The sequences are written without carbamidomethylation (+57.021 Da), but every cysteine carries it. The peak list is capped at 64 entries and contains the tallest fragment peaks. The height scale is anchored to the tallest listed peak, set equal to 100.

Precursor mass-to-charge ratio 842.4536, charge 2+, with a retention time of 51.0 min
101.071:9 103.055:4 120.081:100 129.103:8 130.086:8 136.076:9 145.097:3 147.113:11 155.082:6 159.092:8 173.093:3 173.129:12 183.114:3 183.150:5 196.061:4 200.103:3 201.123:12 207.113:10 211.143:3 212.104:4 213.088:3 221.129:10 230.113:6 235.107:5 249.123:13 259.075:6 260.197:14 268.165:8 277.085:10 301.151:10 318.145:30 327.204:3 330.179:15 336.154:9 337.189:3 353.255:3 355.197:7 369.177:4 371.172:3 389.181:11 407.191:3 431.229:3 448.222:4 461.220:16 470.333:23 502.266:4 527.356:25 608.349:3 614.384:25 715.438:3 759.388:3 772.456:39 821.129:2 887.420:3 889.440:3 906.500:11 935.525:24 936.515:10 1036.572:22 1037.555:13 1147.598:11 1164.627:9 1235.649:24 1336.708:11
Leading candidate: LSFTAQTYGTSGPLLK
Assignment confidence: 0.99
Also possible: none
Error: +2.8 ppm; Cleavages seen: 13 of 15; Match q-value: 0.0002; Residues the ladder does not order: L1-S2, P13-L14
Peak labels: Imm-F (120.081), y8 (772.456), int(SFT-H2O) (318.145), y5 (527.356), y6 (614.384), y9 (935.525), y12 (1235.649), y4 (470.333), y10 (1036.572), b3-H2O (330.179), y2 (260.197), int(FT) (249.123), b2 (201.123), a2 (173.129), y13 (1336.708), y11-NH3 (1147.598), y1 (147.113), int(SF-CO) (207.113), int(TAQ) (301.151), int(FT-CO) (221.129), y11 (1164.627), Imm-Q (101.071), Imm-Y (136.076), int(SFT) (336.154), y1-NH3 (130.086), int(GPL) (268.165), y1-H2O (129.103), int(SGPL) (355.197), int(QT) (230.113), int(GP) (155.082), int(SF) (235.107), int(PL-CO) (183.150), int(QT-H2O) (212.104), int(FTAQ) (448.222), b5-H2O (502.266), y7 (715.438), int(TA) (173.093), int(PL) (211.143), int(AQ) (200.103), b4-H2O (431.229), int(SFTA) (407.191), b2-H2O (183.114), int(TA-CO) (145.097)

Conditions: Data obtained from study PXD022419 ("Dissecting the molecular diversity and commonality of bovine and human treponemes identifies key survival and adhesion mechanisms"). Sample conditions: organism: Treponema pedis; material: cell pellet. The protease used was trypsin. Acquisition was done on Q Exactive.